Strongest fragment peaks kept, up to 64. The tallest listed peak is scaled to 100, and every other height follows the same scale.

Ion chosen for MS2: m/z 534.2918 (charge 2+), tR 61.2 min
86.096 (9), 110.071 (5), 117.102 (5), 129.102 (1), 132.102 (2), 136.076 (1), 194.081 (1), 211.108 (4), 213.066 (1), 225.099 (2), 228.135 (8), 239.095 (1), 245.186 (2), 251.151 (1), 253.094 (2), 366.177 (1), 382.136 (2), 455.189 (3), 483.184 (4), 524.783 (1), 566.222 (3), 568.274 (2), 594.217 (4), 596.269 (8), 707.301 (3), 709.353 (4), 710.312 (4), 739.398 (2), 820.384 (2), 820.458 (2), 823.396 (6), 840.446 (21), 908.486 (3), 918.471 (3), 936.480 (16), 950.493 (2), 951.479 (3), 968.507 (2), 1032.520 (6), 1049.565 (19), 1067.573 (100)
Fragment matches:
L/I immonium 86.096
H immonium 110.071
y1 132.102
b2-NH3 211.108
b2 228.135
y2 245.186
int DHL 366.177
int EDH 382.136
int TEDH 483.184
b6 710.312
y6 739.398
b7 823.396
y7 840.446
a8 908.486
b8-H2O 918.471
b8 936.480
y8-H2O 950.493
y8-NH3 951.479
y8 968.507
precursor 1067.573
Assignment: VQTEDHLLL
Conf.: 99%
Modifications: none
Chemical formula: C47H78N12O16
Calculated mass: 1066.5659 Da
Explained intensity: 73%
Cleavages seen: 6 of 8
Protein's organism: Homo sapiens

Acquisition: The sample derives from Homo sapiens. The sample: run type: fraction series; strain: SK-N-MC expressing HLA-A*02:01; material: cells; health: Ewing sarcoma; treatment: untreated; extract: HLA class I peptides (bb7.2 immunoprecipitation); fraction: 3. No digest: the peptides were measured without adding a protease. MS used: Orbitrap Fusion.